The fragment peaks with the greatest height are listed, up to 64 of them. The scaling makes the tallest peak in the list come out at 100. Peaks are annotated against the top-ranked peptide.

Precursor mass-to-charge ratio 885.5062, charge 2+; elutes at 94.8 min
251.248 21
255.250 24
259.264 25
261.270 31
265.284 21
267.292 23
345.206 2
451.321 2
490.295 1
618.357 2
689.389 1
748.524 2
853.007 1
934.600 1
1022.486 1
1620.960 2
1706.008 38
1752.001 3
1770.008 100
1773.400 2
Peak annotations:
  451.321 y1
  490.295 b2
  618.357 b3
  689.389 b4
  748.524 y4
  934.600 y6
  1022.486 b7
  1770.008 parent
Top hit: [TMTpro]-NAQAM[Oxidation]ADALLK[TMTpro]
Match confidence: highly likely, 90%
Precursor mass error: -1.4 ppm
Intensity explained: 36%
Cleavages seen: 6 of 10
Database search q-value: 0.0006
Residues the ladder does not order: N1-A2, A6-D7, A8-L10

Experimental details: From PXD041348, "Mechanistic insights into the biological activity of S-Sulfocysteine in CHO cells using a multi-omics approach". Sample origin: Cricetulus griseus. Sample details: run type: fraction series; strain: CHO-K1 GS; material: cells; extract: tryptic peptides, high pH reversed-phase fraction; fraction: fraction 3. Protease used: trypsin. Run on timsTOF Pro.